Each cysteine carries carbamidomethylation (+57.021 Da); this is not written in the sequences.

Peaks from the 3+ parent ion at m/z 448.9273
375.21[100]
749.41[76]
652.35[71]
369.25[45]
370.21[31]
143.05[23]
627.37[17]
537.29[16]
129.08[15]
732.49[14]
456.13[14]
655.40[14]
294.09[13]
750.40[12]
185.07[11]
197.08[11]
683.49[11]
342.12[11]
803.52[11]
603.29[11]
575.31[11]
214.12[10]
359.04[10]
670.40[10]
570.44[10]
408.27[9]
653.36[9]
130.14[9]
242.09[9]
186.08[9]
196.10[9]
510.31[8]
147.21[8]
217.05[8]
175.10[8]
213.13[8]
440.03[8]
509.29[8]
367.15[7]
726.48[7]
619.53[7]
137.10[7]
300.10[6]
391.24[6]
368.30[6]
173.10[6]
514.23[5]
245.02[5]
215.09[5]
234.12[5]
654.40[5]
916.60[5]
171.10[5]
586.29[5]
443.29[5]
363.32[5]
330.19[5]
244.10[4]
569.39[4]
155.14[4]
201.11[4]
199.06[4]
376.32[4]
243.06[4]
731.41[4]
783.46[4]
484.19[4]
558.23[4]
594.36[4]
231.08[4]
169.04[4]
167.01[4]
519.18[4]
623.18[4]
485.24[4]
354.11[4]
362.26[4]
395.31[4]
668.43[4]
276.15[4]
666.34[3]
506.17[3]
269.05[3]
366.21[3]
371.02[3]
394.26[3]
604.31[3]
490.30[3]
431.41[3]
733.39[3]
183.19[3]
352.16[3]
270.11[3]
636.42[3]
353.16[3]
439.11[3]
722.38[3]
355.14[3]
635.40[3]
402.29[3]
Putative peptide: VAEELALEQAK[Label:13C(6)15N(2)]K[Label:13C(6)15N(2)]
Confidence: 90%
PTMs: a heavy SILAC label on K11 and a heavy SILAC label on K12
Theoretical neutral mass: 1343.7631 Da
Bonds covered: 9 of 11
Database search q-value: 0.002
Protein: MICOS complex subunit MIC19 (CHCHD3, Q9NX63)
Annotated peaks: 143.05 -> a2 | 155.14 -> y1 | 171.10 -> b2 | 300.10 -> b3 | 362.26 -> y3 | 490.30 -> y4 | 726.48 -> b7 | 732.49 -> y6 | 733.39 -> y6 isotope | 803.52 -> y7 | 916.60 -> y8

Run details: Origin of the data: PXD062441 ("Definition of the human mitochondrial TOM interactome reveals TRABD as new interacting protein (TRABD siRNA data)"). The biological material was derived from Homo sapiens. Experimental condition: strain: HEK293 Flp-In T-REx; material: whole cell lysate; medium: SILAC DMEM high glucose with 10% dialyzed FBS; time: 72 h after siRNA transfection; silac mix: TRABD siRNA versus non-targeting siRNA. Digestion of the proteins employed trypsin. Measured on Orbitrap Ascend (HCD). Fragment masses are of low resolution, good to about 0.5 m/z.